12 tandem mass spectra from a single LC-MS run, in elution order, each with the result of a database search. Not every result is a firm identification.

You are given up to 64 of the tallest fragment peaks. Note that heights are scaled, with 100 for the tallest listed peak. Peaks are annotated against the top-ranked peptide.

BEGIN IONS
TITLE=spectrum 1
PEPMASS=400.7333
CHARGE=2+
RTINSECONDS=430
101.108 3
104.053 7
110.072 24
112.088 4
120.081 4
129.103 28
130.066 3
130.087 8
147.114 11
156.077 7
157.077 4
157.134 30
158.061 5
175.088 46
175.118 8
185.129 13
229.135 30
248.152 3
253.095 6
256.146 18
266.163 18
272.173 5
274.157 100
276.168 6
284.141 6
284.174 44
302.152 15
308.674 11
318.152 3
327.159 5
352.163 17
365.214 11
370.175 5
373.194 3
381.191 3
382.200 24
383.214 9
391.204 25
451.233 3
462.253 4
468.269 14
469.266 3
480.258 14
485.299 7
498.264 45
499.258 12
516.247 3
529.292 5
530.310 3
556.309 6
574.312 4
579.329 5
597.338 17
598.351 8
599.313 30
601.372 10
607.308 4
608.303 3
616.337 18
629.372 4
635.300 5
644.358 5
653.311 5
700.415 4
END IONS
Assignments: 175.118 is y1, 272.173 is y2, 485.299 is y4, 616.337 is y5, 308.674 is y5 2+, 365.214 is y6 2+, 185.129 is b2, 373.194 is b4, 529.292 is b5, 468.269 is y4-NH3, 599.313 is y5-NH3, 256.146 is b5-H2O 2+, 157.134 is a2, 302.152 is internal-LMG, 104.053 is Imm-M, 112.088 is Imm-R-NH3
Proposed peptide: ALMGRPR
ID confidence: fairly confident, 90%
Alternatives: none
Chemical formula: C33H61N13O8S
Error: +4.2 ppm
Share of listed intensity explained: 24%
Protein match: ABC transporter ATP-binding protein (livF, A0A4P6HUZ2)
Measured neutral mass: 799.452 Da

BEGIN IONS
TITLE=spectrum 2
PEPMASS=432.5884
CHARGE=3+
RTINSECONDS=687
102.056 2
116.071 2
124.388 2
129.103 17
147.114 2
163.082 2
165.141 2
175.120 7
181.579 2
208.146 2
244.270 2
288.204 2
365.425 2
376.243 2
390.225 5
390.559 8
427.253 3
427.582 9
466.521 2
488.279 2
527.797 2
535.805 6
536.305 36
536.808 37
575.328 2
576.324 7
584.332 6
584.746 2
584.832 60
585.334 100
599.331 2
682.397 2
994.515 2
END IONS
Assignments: 147.114 is y1, 488.279 is y4, 585.334 is y5, 584.332 is y11 2+, 129.103 is b2 2+, 575.328 is b11 2+
Proposed peptide: KKGTAPQPQVNK
ID confidence: leaning, 65%
Alternatives: KPPRELAESLR (doubtful, 20%)
Measured neutral mass: 1294.743 Da

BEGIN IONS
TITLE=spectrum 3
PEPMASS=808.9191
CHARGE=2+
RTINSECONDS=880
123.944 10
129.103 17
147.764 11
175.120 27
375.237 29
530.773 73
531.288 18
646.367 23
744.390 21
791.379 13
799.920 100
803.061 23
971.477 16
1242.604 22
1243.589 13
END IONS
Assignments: 175.120 is y1, 375.237 is y3, 646.367 is y5, 530.773 is y9 2+, 971.477 is b9, 1242.604 is b11, 799.920 is precursor-H2O 2+
Proposed peptide: EKLADVAEDRDLSR
ID confidence: fairly confident, 85%
Alternatives: none
Chemical formula: C66H113N21O26
Error: +4.4 ppm
Share of listed intensity explained: 69%
Protein match: ATP-dependent protease ATPase subunit HslU (hslU, A0A4P6HGV7)
Measured neutral mass: 1615.824 Da

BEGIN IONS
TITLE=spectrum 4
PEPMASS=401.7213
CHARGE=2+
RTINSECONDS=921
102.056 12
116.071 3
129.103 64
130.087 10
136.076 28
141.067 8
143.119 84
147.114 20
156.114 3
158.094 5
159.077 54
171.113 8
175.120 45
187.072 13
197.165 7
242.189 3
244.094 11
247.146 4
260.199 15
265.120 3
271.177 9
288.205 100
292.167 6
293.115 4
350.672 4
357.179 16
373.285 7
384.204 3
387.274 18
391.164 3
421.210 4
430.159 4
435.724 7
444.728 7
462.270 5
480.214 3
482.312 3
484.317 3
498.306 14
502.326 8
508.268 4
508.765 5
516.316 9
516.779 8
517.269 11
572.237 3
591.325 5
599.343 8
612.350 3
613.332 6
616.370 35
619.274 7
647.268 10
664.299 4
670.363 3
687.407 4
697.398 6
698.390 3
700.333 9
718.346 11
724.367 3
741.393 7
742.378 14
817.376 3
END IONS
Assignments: 147.114 is y1, 260.199 is y2, 373.285 is y3, 502.326 is y4, 616.370 is y5, 687.407 is y6, 187.072 is b2, 430.159 is b4, 129.103 is y1-H2O, 130.087 is y1-NH3, 242.189 is y2-H2O, 484.317 is y4-H2O, 599.343 is y5-NH3, 159.077 is a2, 357.179 is internal-NEL, 102.056 is Imm-E
Proposed peptide: DANELLK
ID confidence: fairly confident, 95%
Alternatives: none
Chemical formula: C34H59N9O13
Error: +6.0 ppm
Share of listed intensity explained: 34%
Protein match: Ribosome-recycling factor (frr, A0A4P6HIY7)
Measured neutral mass: 801.428 Da

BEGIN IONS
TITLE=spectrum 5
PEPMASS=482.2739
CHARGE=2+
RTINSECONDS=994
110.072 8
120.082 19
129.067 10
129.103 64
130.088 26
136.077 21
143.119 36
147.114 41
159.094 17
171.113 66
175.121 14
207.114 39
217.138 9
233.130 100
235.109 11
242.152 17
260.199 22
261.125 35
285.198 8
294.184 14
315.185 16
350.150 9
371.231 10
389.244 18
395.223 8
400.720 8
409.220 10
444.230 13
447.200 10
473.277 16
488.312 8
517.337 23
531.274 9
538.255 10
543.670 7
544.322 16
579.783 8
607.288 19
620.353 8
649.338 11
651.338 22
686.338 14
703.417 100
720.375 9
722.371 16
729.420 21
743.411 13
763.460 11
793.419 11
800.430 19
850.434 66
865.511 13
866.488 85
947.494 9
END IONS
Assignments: -
Proposed peptide: unknown
Measured neutral mass: 962.533 Da

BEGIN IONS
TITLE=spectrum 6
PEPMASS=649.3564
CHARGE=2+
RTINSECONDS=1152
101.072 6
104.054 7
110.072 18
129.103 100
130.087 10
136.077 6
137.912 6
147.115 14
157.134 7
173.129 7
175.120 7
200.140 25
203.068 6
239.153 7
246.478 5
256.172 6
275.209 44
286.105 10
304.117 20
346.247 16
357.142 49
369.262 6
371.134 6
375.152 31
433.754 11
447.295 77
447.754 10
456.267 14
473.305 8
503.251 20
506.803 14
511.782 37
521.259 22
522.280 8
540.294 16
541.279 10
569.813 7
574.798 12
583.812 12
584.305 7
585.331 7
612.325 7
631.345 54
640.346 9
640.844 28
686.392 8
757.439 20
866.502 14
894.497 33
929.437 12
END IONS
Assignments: 541.279 is y5, 929.437 is y9, 256.172 is b2, 369.262 is b3, 686.392 is b6, 757.439 is b7, 894.497 is b8, 447.754 is b8 2+, 511.782 is b9 2+, 540.294 is b10 2+, 583.812 is b11 2+, 239.153 is b2-NH3, 574.798 is b11-H2O 2+, 866.502 is a8, 640.346 is precursor-H2O 2+, 640.844 is precursor-NH3 2+, 101.072 is Imm-Q, 110.072 is Imm-H, 136.077 is Imm-Y
Proposed peptide: VRIPGYAHQGSL
ID confidence: fairly confident, 90%
Alternatives: none
Chemical formula: C58H92N18O16
Error: +3.4 ppm
Share of listed intensity explained: 30%
Protein match: Amino acid ABC transporter permease (C3Y92_06650, A0A4P6HLV8)
Measured neutral mass: 1296.698 Da

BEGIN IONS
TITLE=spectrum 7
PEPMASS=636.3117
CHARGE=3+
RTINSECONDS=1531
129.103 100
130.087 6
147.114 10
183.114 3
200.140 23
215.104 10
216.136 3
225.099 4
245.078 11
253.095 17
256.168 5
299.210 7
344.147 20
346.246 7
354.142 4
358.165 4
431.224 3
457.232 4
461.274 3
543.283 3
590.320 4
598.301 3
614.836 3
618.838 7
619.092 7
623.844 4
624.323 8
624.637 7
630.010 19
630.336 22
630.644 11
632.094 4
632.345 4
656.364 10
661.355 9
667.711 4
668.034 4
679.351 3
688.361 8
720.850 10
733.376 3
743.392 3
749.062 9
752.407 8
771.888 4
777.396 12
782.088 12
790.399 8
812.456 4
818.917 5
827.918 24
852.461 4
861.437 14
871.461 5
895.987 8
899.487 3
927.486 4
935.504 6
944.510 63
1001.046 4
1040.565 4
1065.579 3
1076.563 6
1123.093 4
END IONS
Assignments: 720.850 is y11 2+, 777.396 is y12 2+, 827.918 is y13 2+, 253.095 is b2, 354.142 is b3, 818.917 is y13-H2O 2+, 225.099 is a2
Proposed peptide: DHTITELWNSESYRR
ID confidence: tentative, 55%
Alternatives: none
Measured neutral mass: 1905.913 Da

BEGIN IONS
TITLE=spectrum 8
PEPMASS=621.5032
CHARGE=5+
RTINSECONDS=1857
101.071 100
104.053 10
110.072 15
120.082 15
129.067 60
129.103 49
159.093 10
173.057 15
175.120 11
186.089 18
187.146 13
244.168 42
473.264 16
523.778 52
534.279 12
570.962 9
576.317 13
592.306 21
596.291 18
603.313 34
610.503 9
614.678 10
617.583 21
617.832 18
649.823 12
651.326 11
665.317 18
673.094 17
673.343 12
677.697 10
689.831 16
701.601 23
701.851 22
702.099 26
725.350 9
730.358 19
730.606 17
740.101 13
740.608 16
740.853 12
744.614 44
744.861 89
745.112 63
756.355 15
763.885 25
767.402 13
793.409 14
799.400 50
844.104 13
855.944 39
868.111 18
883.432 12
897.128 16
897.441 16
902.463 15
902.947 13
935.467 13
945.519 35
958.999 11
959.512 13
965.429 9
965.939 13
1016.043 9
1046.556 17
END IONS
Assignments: -
Proposed peptide: none found
Measured neutral mass: 3102.480 Da

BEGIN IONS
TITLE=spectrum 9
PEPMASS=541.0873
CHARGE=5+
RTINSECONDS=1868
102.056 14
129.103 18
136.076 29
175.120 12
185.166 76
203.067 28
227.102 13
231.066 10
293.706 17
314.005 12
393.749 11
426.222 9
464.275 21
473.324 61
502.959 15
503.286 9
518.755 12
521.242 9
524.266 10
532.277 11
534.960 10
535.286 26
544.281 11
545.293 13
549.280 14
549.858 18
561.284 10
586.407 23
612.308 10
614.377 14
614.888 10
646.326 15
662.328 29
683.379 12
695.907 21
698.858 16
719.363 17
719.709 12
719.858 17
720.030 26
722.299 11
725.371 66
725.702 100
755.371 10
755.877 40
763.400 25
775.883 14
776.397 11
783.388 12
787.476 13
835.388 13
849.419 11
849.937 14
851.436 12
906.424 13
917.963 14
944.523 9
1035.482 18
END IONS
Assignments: 175.120 is y1, 545.293 is y4, 646.326 is y5, 783.388 is y6, 549.280 is y9 2+, 662.328 is y11 2+, 719.363 is y12 2+, 775.883 is y13 2+, 849.419 is y14 2+, 917.963 is y15 2+, 612.308 is y15 3+, 725.371 is y18 3+, 719.709 is b19 3+, 185.166 is a2, 102.056 is Imm-E, 719.858 is y12 2+ M+1, 725.702 is y18 3+ M+1
Proposed peptide: LVSDLPELHFLNPEAKDHTWSPR
ID confidence: fairly confident, 90%
Alternatives: none
Chemical formula: C123H185N33O36
Error: +12.6 ppm
Share of listed intensity explained: 40%
Protein match: Acylneuraminate cytidylyltransferase (C3Y92_03640, A0A4P6HGZ9)
Measured neutral mass: 2700.400 Da

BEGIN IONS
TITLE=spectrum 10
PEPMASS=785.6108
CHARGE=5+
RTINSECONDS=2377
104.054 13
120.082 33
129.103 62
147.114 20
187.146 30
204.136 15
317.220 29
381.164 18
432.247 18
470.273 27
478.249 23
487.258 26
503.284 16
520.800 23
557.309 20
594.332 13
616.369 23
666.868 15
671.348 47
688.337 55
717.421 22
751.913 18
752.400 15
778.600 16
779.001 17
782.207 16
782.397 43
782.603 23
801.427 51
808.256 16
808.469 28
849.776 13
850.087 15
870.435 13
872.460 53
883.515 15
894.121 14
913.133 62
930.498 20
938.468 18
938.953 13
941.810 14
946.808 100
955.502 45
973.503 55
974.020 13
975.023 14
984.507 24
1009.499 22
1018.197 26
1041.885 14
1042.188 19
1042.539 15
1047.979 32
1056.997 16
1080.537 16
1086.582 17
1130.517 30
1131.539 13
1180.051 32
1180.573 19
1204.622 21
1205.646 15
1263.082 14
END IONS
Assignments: -
Proposed peptide: no reliable match
Measured neutral mass: 3923.018 Da

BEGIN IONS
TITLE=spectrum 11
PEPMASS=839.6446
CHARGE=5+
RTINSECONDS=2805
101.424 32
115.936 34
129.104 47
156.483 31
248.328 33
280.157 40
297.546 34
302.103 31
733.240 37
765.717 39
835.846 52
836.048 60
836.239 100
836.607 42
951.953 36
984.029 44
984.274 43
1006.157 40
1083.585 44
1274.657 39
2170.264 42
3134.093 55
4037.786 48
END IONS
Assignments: -
Proposed peptide: not identified
Measured neutral mass: 4193.187 Da

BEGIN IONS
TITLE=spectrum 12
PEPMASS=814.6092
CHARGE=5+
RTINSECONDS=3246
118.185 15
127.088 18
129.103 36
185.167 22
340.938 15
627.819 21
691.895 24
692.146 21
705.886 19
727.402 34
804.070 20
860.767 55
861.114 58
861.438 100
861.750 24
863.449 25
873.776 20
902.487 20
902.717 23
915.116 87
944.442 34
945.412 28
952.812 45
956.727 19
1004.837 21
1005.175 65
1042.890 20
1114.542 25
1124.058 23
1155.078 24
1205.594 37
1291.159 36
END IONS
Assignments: 863.449 is y7, 627.819 is y10 2+, 1124.058 is y18 2+, 1205.594 is y19 2+, 804.070 is y19 3+, 860.767 is y21 3+, 915.116 is y22 3+, 952.812 is y23 3+, 1004.837 is y25 3+, 1114.542 is b12, 129.103 is y1-H2O, 1005.175 is y25 3+ M+1
Proposed peptide: AMQGGIDDVGIGVLYGLYDWKYETVAMFLHAEHLEK
ID confidence: fairly confident, 90%
Alternatives: none
Chemical formula: C187H278N44O54S2
Error: +7.2 ppm
Share of listed intensity explained: 45%
Protein match: [FeFe] hydrogenase H-cluster radical SAM maturase HydG (C3Y92_05405, A0A4P6HZ97)
Measured neutral mass: 4068.010 Da

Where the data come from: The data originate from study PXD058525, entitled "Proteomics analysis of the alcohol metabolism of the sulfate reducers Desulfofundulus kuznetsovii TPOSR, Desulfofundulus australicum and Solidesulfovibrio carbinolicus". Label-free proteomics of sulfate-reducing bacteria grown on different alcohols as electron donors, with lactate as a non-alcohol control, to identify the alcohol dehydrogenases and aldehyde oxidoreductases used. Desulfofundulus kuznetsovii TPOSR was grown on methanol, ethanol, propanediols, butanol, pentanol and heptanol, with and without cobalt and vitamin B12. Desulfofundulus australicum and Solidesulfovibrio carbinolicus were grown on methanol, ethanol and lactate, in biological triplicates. The sample: material: cells; genotype: wild type; treatment: electron donor: ethanol; dose: 20 mM; medium: sulfate basal medium with cobalt and vitamin B12; time: mid-exponential phase. Proteolysis: trypsin. Mass spectrometer: Orbitrap Exploris 480. Fragmentation method: HCD.